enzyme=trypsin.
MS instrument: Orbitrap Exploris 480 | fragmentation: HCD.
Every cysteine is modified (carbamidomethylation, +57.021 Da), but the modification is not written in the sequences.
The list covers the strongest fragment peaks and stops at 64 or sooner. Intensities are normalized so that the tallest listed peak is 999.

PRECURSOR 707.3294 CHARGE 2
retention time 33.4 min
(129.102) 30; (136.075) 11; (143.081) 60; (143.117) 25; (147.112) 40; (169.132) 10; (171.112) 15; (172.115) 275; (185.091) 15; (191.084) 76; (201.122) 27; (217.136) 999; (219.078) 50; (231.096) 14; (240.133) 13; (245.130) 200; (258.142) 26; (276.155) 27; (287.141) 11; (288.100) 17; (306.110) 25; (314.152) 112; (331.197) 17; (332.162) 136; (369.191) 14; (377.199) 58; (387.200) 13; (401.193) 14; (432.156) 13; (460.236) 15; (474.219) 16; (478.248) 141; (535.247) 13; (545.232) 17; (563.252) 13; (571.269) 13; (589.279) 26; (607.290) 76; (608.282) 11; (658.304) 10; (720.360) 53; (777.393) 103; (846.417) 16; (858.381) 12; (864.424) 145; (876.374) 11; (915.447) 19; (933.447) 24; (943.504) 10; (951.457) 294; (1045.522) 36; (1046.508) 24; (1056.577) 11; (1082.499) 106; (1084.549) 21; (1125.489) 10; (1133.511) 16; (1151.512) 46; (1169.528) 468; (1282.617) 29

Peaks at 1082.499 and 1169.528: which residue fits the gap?
The gap equals 87.029 and corresponds to serine (S), which has a residue mass of 87.032.

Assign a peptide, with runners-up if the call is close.
MISMSSGLETTEK, 0.99

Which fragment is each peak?
y1	147.11
y2	276.16
y3	377.20
y4	478.25
y5	607.29
y7	777.39
y8	864.42
y9	951.46
y10	1082.50
y11	1169.53
y12	1282.62
b2	245.13
b3	332.16
y1-H2O	129.10
y2-H2O	258.14
y4-H2O	460.24
y5-H2O	589.28
y8-H2O	846.42
y9-H2O	933.45
y11-H2O	1151.51
b3-H2O	314.15
a2	217.14
internal-GL-CO	143.12
internal-GL	171.11
internal-SM-CO	191.08
internal-IS	201.12
internal-SM	219.08
internal-ET	231.10
internal-SMS-H2O	288.10
internal-SMS	306.11

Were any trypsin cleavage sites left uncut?
Zero.